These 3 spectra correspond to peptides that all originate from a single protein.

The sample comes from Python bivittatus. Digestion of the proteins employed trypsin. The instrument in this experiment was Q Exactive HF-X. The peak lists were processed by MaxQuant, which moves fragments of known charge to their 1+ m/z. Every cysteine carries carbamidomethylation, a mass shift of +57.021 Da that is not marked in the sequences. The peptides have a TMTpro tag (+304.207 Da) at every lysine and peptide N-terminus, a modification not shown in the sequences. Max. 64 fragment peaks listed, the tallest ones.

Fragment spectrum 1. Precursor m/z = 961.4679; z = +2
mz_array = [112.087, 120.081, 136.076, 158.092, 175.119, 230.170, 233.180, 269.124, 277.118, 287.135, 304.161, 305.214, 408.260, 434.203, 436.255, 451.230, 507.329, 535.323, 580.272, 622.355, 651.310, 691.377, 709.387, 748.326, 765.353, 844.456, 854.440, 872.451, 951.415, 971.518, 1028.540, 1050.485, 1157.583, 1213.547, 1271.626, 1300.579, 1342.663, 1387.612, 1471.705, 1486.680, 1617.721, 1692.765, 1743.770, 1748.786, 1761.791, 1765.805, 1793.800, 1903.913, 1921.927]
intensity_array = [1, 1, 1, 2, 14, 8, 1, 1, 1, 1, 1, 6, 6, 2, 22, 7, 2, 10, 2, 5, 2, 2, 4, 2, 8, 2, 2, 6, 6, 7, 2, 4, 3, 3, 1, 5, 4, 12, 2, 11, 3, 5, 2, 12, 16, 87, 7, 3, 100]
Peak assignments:
| m/z | ion |
|---|---|
| 175.119 | y1 |
| 304.161 | y2 |
| 451.230 | y3 |
| 580.272 | y4 |
| 651.310 | y5 |
| 765.353 | y6 |
| 951.415 | y8 |
| 1050.485 | y9 |
| 1213.547 | y10 |
| 1300.579 | y11 |
| 1387.612 | y12 |
| 1486.680 | y13 |
| 436.255 | b1 |
| 535.323 | b2 |
| 622.355 | b3 |
| 709.387 | b4 |
| 872.451 | b5 |
| 971.518 | b6 |
| 1028.540 | b7 |
| 1157.583 | b8 |
| 1271.626 | b9 |
| 1342.663 | b10 |
| 1471.705 | b11 |
| 158.092 | y1-NH3 |
| 287.135 | y2-NH3 |
| 434.203 | y3-NH3 |
| 748.326 | y6-NH3 |
| 691.377 | b4-H2O |
| 854.440 | b5-H2O |
| 408.260 | a1 |
| 507.329 | a2 |
| 844.456 | a5 |
| 1921.927 | precursor |
| 112.087 | immonium R-NH3 |
| 120.081 | immonium F |
| 136.076 | immonium Y |
| 305.214 | cleaved tag |
Top candidate: MVSSYVGENAEFER
Match probability: 99%

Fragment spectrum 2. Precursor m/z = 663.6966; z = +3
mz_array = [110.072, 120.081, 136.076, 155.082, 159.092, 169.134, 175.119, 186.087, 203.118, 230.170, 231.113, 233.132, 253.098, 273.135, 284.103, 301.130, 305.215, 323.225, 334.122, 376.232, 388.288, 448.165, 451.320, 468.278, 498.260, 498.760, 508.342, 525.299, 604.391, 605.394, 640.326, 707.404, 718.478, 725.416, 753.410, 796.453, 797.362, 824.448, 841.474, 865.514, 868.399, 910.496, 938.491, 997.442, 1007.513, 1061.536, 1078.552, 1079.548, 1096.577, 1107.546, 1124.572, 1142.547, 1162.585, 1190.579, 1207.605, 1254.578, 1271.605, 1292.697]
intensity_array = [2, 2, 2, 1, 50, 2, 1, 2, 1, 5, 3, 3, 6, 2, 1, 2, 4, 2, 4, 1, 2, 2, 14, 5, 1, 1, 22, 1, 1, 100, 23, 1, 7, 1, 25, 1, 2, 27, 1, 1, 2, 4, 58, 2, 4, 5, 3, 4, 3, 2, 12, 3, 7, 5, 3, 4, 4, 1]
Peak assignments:
| m/z | ion |
|---|---|
| 451.320 | y1 |
| 508.342 | y2 |
| 605.394 | y3 |
| 718.478 | y4 |
| 865.514 | y5 |
| 468.278 | b1 |
| 525.299 | b2 |
| 640.326 | b3 |
| 753.410 | b4 |
| 824.448 | b5 |
| 938.491 | b6 |
| 1124.572 | b7 |
| 1271.605 | b8 |
| 1107.546 | b7-NH3 |
| 1207.605 | b8-CH4SO |
| 1254.578 | b8-NH3 |
| 725.416 | a4 |
| 796.453 | a5 |
| 910.496 | a6 |
| 1096.577 | a7 |
| 155.082 | internal PG |
| 186.087 | internal AN |
| 273.135 | internal NW-CO |
| 301.130 | internal NW |
| 334.122 | internal WM[Oxidation] |
| 448.165 | internal NWM[Oxidation] |
| 136.076 | immonium Y |
| 159.092 | immonium W |
| 305.215 | cleaved tag |
Top candidate: YGDLANWM[Oxidation]IPGK
Match probability: 99%

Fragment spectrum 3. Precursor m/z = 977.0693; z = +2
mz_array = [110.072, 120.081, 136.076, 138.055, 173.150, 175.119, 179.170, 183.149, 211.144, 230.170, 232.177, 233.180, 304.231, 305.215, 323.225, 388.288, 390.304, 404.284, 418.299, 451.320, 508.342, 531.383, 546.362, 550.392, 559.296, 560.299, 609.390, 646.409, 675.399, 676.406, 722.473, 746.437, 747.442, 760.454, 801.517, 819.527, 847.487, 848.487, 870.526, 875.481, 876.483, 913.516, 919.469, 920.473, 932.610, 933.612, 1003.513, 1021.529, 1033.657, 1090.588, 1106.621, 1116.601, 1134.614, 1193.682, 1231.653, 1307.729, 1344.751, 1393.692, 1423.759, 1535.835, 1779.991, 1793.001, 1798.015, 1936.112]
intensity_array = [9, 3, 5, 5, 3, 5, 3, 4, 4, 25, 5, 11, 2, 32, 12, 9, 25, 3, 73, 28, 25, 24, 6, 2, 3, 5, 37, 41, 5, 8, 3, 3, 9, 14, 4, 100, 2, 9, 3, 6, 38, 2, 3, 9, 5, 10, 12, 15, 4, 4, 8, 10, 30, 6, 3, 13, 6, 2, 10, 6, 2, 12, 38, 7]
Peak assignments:
| m/z | ion |
|---|---|
| 451.320 | y1 |
| 508.342 | y2 |
| 609.390 | y3 |
| 722.473 | y4 |
| 819.527 | y5 |
| 932.610 | y6 |
| 1033.657 | y7 |
| 1193.682 | y8 |
| 1307.729 | y9 |
| 1535.835 | y11 |
| 418.299 | b1 |
| 531.383 | b2 |
| 646.409 | b3 |
| 760.454 | b4 |
| 1021.529 | b6 |
| 1134.614 | b7 |
| 1344.751 | b9 |
| 801.517 | y5-H2O |
| 1003.513 | b6-H2O |
| 1116.601 | b7-H2O |
| 390.304 | a1 |
| 1106.621 | a7 |
| 183.149 | internal LP-CO |
| 211.144 | internal LP |
| 305.215 | cleaved tag |
Top candidate: ILDNCTLPITGK
Match probability: 99%

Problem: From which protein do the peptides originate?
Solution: Succinyl-CoA:3-ketoacid-coenzyme A transferase (OXCT1, A0A9F2KWL1).

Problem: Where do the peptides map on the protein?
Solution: MVSSYVGENAEFER (122-135), YGDLANWMIPGK (418-429), ILDNCTLPITGK (463-474).

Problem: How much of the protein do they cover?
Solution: Residues covered: 38; residues in the protein: 529; coverage: 7%.